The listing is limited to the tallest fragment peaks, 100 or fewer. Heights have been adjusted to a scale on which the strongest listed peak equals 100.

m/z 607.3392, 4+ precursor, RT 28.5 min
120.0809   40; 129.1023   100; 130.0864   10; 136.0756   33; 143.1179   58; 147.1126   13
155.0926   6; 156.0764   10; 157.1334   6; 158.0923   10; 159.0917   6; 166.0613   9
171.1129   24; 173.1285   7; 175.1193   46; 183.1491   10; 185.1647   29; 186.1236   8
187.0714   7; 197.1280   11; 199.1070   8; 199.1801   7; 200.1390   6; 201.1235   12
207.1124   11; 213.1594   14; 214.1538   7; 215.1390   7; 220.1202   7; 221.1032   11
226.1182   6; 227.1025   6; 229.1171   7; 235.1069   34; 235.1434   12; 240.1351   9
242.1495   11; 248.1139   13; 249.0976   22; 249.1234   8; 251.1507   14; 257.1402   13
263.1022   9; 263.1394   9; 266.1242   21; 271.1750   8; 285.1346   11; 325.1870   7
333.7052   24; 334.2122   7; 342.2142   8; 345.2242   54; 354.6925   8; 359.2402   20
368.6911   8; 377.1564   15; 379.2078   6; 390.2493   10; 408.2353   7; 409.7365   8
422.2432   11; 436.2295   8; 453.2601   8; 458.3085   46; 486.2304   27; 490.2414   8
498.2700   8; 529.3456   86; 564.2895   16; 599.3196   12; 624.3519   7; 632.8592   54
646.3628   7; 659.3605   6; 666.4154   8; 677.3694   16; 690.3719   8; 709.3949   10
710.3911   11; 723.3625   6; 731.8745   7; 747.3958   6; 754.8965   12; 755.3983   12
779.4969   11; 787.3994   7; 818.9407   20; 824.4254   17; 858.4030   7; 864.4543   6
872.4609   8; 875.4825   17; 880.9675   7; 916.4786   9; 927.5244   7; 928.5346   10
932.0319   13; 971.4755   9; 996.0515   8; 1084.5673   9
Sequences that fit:
1. GIQHQIIKEDVRDDLHAVALR 0.99
Formula: C105H176N34O32 | Precursor error: +3.6 ppm | Share of listed intensity explained: 48% | Bond coverage: 15 of 20 | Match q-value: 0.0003 | Residues the ladder does not order: G1-I2, Q3-H4, V11-R12, A19-L20
Annotated peaks:
- y1, 175.1193
- y3, 359.2402
- y4, 458.3085
- y5, 529.3456
- y6^2+, 333.7052
- y7, 779.4969
- y7^2+, 390.2493
- y11^2+, 632.8592
- y11^3+, 422.2432
- y12^2+, 690.3719
- y13^2+, 754.8965
- y14^2+, 818.9407
- y15^2+, 875.4825
- y16^2+, 932.0319
- y17^2+, 996.0515
- b2, 171.1129
- b4, 436.2295
- b5, 564.2895
- b6, 677.3694
- b12^2+, 709.3949
- b14^2+, 824.4254
- b15^2+, 880.9675
- y1-NH3, 158.0923
- y3-NH3, 342.2142
- y11-NH3^2+, 624.3519
- b6-H2O, 659.3605
- b15-NH3^2+, 872.4609
- a2, 143.1179
- a3, 271.1750
- a4, 408.2353
- int DL-CO, 201.1235
- int IQ-CO, 214.1538
- int DL, 229.1171
- int IQ, 242.1495
- int LH, 251.1507
- int QH, 266.1242
- int IQH, 379.2078
- int DVRD, 486.2304
- y13^2+ isotope, 755.3983

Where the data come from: Sample details: organism: Alternaria alternata; material: resting conidia. Proteolysis: trypsin. The spectra were recorded on Q Exactive.